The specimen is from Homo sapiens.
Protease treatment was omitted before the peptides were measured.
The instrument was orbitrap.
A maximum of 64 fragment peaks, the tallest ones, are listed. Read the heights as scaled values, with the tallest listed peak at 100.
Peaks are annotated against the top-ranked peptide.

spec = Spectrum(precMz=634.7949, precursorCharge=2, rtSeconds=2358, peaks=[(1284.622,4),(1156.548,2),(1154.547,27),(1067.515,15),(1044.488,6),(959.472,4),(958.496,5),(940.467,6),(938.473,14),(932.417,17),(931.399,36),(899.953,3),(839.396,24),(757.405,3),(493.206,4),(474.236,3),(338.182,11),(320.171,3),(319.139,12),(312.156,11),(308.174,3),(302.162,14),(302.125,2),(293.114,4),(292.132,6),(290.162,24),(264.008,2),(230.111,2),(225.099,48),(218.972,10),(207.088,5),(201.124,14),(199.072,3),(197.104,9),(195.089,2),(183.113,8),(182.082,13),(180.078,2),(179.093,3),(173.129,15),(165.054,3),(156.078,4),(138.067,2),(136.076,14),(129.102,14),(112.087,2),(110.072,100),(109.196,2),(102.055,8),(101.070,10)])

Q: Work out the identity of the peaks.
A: 110.072 is Imm-H, 225.099 is b2, 931.399 is y8, 136.076 is Imm-Y, 182.082 is y1, 319.139 is y2, 338.182 is b3, 197.104 is a2, 1044.488 is y9, 207.088 is b2-H2O, 493.206 is y4, 320.171 is b3-H2O, 195.089 is internal GH

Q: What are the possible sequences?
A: HSLPGHFSSHY, 0.99
Likely interfering peptide: LSEVNRTGTQY/2 at m/z 634.32, with 201.124 is b2, 839.396 is y7, 938.473 is y8, 958.496 is b9, 1067.515 is y9, 1154.547 is y10